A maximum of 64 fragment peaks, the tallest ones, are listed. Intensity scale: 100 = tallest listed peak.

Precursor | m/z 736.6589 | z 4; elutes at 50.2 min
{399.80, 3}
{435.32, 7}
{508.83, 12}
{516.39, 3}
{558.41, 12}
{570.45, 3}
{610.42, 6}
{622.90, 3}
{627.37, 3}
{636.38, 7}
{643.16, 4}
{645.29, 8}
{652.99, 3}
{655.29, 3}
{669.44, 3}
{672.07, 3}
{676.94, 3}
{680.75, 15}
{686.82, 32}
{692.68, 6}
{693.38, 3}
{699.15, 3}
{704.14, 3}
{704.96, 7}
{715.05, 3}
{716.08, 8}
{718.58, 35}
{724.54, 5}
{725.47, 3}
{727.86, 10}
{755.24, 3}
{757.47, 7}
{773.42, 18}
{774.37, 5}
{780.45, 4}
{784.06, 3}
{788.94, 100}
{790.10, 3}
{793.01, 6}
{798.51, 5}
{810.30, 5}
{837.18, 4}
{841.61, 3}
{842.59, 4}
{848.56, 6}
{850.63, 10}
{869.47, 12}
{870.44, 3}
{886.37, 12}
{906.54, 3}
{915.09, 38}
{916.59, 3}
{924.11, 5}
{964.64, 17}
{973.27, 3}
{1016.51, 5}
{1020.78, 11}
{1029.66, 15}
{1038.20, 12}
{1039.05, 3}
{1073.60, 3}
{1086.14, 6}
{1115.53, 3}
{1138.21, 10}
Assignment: (tmt)-LNLVEAFVEDAELRQTLQEDLLR (prob. 99%)
Modifications: a TMT 6/10/11-plex tag on the N-terminus
Theoretical neutral mass: 2942.5916 Da
Mass error: +5.1 ppm
Share of listed intensity explained: 43%
Bonds covered: 12 of 22
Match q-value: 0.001
Species: Homo sapiens
Precursor neutral mass: 2942.606 Da
Order not fixed by the main ion series: L1-L3, V8-E9, E12-T16, D20-R23
Ion assignments: 516.39 (y4), 645.29 (y5), 773.42 (y6), 886.37 (y7), 757.47 (y12(2+)), 793.01 (y13(2+)), 850.63 (y14(2+)), 964.64 (y16(2+)), 1038.20 (y17(2+)), 1073.60 (y18(2+)), 1138.21 (y19(2+)), 570.45 (b3), 669.44 (b4), 798.51 (b5), 869.47 (b6), 1016.51 (b7), 508.83 (b7(2+)), 1029.66 (b16(2+)), 1086.14 (b17(2+)), 1020.78 (b16-H2O(2+)), 558.41 (y9(2+) or b8(2+)), 716.08 (b11(2+) or y18(3+)), 915.09 (y15(2+) or b14(2+)), 774.37 (y6 13C), 870.44 (b6 13C)

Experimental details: The biological material was derived from Homo sapiens. The study examines which biological processes MYDGF regulates in lung cells, following its identification as a candidate regulator in EGFR wild-type lung adenocarcinoma. Cells from a normal lung fibroblast line, an EGFR wild-type and an EGFR-mutant adenocarcinoma line were treated with control or MYDGF siRNA and compared by TMT 6-plex proteomics. All six runs are strong cation exchange fractions of one pooled TMT mix. The protease here was trypsin. Acquisition: CID on Orbitrap Fusion Lumos. Fragment masses are of low resolution, good to about 0.5 m/z.